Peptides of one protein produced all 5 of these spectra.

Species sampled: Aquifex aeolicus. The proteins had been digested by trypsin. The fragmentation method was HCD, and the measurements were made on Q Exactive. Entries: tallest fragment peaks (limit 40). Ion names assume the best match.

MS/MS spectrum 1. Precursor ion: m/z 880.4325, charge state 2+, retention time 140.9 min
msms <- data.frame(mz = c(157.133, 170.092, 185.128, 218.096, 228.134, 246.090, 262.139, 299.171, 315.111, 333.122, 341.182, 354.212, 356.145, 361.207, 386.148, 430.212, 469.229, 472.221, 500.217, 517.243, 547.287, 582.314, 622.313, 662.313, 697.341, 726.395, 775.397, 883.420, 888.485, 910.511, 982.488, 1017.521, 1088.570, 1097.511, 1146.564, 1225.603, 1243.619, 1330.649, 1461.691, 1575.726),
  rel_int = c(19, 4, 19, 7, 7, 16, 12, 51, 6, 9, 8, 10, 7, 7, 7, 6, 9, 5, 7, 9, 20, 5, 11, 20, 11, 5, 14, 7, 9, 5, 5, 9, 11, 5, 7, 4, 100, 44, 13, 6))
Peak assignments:
m/z 262.14: y(2) +DK
m/z 361.21: y(3) +V
m/z 547.29: y(4) +W
m/z 662.31: y(5) +D
m/z 775.40: y(6) +I
m/z 888.49: y(7) +I
m/z 1017.52: y(8) +E
m/z 1146.56: y(9) +E
m/z 1243.62: y(10) +P
m/z 622.31: y(10)++
m/z 1330.65: y(11) +S
m/z 1461.69: y(12) +M
m/z 1575.73: y(13) +N
m/z 185.13: b(2) +AL
m/z 299.17: b(3) +N
m/z 430.21: b(4) +M
m/z 517.24: b(5) +S
m/z 1225.60: y(10)-H2O
m/z 500.22: b(5)-NH3
m/z 157.13: a(2)
m/z 218.10: internal-NM-CO
m/z 228.13: internal-LN
m/z 246.09: internal-NM
m/z 315.11: internal-NMS-H2O
m/z 333.12: internal-NMS
m/z 356.15: internal-PEE
m/z 469.23: internal-PEEI
m/z 582.31: internal-PEEII
m/z 697.34: internal-PEEIID
Peptide matches:
#1 ALNMSPEEIIDWVDK - 99%

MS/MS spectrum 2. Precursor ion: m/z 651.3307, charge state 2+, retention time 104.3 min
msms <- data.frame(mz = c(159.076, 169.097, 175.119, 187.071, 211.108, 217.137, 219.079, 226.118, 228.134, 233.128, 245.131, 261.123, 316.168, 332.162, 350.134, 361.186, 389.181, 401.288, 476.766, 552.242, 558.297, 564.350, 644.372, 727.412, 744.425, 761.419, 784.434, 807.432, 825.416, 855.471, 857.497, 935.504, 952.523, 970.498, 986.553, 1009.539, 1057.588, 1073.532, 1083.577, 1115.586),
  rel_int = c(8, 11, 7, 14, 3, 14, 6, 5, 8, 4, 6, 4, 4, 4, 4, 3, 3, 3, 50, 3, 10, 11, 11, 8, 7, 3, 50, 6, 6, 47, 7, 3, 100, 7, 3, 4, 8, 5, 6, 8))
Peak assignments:
m/z 175.12: y(1) +R
m/z 401.29: y(3) +IL
m/z 564.35: y(4) +Y
m/z 727.41: y(5) +Y
m/z 784.43: y(6) +G
m/z 855.47: y(7) +A
m/z 952.52: y(8) +P
m/z 476.77: y(8)++
m/z 1115.59: y(9) +Y
m/z 558.30: y(9)++
m/z 187.07: b(2) +GE
m/z 350.13: b(3) +Y
m/z 935.50: y(8)-NH3
m/z 159.08: a(2)
m/z 169.10: internal-PA
m/z 226.12: internal-PAG
m/z 233.13: internal-YP-CO
m/z 261.12: internal-YP
m/z 389.18: internal-YPAG
m/z 552.24: internal-PAGYY
Peptide matches:
#1 GEYPAGYYILR - 99%
Probable second peptide in the scan: AM[+15.9949]IYYPLTTGR [z=2] - b(2) 219.08, b(3) 332.16, y(6) 644.37, y(7) 807.43, y(8) 970.50, y(9) 1083.58

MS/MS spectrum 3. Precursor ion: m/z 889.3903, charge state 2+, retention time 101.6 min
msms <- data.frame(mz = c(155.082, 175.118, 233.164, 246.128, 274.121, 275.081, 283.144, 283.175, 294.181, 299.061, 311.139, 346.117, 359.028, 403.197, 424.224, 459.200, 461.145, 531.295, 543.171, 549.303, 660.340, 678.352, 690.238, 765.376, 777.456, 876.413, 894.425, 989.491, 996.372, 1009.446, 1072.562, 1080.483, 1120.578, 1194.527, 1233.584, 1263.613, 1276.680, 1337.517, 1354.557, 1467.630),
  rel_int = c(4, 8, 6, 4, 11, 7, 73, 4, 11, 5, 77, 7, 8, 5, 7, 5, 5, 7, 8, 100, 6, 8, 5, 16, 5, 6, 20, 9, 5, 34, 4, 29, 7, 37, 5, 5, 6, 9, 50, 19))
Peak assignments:
m/z 294.18: y(2) +FK
m/z 549.30: y(5) +PGT
m/z 765.38: y(7) +SE
m/z 894.43: y(8) +E
m/z 1009.45: y(9) +D
m/z 1080.48: y(10) +A
m/z 1194.53: y(11) +N
m/z 1354.56: y(12) +C[+57.0215]
m/z 1467.63: y(13) +I
m/z 311.14: b(2) +YF
m/z 424.22: b(3) +I
m/z 531.30: y(5)-H2O
m/z 660.34: y(6)-H2O
m/z 876.41: y(8)-H2O
m/z 996.37: b(8)-NH3
m/z 283.14: a(2)
m/z 155.08: internal-PG
m/z 246.13: internal-IC[+57.0215]-CO
m/z 274.12: internal-IC[+57.0215]
m/z 275.08: internal-C[+57.0215]N
m/z 346.12: internal-C[+57.0215]NA
m/z 403.20: internal-PGTF
m/z 459.20: internal-IC[+57.0215]NA
m/z 461.15: internal-C[+57.0215]NAD
Peptide matches:
#1 YFIC[+57.0215]NADESEPGTFK - 99%

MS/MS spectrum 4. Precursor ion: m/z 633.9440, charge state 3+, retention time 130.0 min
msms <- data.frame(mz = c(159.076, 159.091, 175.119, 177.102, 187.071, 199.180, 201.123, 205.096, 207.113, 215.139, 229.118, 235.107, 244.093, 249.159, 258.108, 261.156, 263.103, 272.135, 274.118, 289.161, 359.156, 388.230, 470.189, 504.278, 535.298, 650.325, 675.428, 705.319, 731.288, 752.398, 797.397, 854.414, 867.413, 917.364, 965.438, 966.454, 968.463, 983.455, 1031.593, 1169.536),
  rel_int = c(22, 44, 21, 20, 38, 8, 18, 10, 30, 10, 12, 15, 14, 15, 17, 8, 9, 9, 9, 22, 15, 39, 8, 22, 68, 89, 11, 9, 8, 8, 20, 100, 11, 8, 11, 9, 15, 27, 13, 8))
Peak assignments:
m/z 175.12: y(1) +R
m/z 289.16: y(2) +N
m/z 388.23: y(3) +V
m/z 535.30: y(4) +F
m/z 650.33: y(5) +D
m/z 797.40: y(6) +F
m/z 854.41: y(7) +G
m/z 983.46: y(8) +E
m/z 1169.54: y(9) +W
m/z 187.07: b(2) +GE
m/z 258.11: b(3) +A
m/z 359.16: b(4) +T
m/z 731.29: b(7) +EQD
m/z 917.36: b(8) +W
m/z 272.14: y(2)-NH3
m/z 965.44: y(8)-H2O
m/z 470.19: b(5)-H2O
m/z 159.08: a(2)
m/z 177.10: internal-GF-CO
m/z 205.10: internal-GF
m/z 235.11: internal-FD-CO
m/z 244.09: internal-QD
m/z 263.10: internal-FD
m/z 159.09: immonium W
Peptide matches:
#1 GEATEQDWEGFDFVNR - 99%
Probable second peptide in the scan: LYGAGQDLLTDTFSGNVK [z=3] - y(5) 504.28, b(7) 705.32, y(7) 752.40, y(9) 968.46

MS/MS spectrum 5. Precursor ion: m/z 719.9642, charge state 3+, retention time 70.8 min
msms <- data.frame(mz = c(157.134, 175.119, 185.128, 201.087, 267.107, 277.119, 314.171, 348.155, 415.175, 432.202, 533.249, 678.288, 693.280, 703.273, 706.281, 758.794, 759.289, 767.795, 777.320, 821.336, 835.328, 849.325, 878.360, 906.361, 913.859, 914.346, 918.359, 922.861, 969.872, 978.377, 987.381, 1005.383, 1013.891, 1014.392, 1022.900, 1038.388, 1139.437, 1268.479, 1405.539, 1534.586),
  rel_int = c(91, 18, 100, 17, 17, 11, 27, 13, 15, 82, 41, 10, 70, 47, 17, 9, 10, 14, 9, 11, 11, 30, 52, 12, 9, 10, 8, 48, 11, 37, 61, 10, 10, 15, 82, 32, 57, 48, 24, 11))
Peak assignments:
m/z 175.12: y(1) +R
m/z 432.20: y(3) +PC[+57.0215]
m/z 533.25: y(4) +T
m/z 693.28: y(5) +C[+57.0215]
m/z 821.34: y(6) +Q
m/z 878.36: y(7) +G
m/z 1038.39: y(8) +C[+57.0215]
m/z 1139.44: y(9) +T
m/z 1268.48: y(10) +E
m/z 1405.54: y(11) +H
m/z 703.27: y(11)++
m/z 1534.59: y(12) +E
m/z 767.80: y(12)++
m/z 849.33: y(13)++ +Y
m/z 922.86: y(14)++ +F
m/z 987.38: y(15)++ +E
m/z 1022.90: y(16)++ +A
m/z 185.13: b(2) +IA
m/z 314.17: b(3) +E
m/z 415.18: y(3)-NH3
m/z 758.79: y(12)-H2O++
m/z 913.86: y(14)-H2O++
m/z 914.35: y(14)-NH3++
m/z 978.38: y(15)-H2O++
m/z 1013.89: y(16)-H2O++
m/z 1014.39: y(16)-NH3++
m/z 157.13: a(2)
m/z 201.09: internal-AE
m/z 267.11: internal-EH
m/z 277.12: internal-EF
m/z 348.16: internal-AEF
m/z 759.29: y(12)-H2O++ iso1
Peptide matches:
#1 IAEFYEHETC[+57.0215]GQC[+57.0215]TPC[+57.0215]R - 99%

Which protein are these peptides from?
NADH-quinone oxidoreductase subunit F (nuoF, O66841).

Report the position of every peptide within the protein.
ALNMSPEEIIDWVDK (46-60), YFICNADESEPGTFK (88-102), GEYPAGYYILR (136-146), IAEFYEHETCGQCTPCR (338-354), GEATEQDWEGFDFVNR (370-385).

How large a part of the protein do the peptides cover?
17%, that is 74 of 426 residues.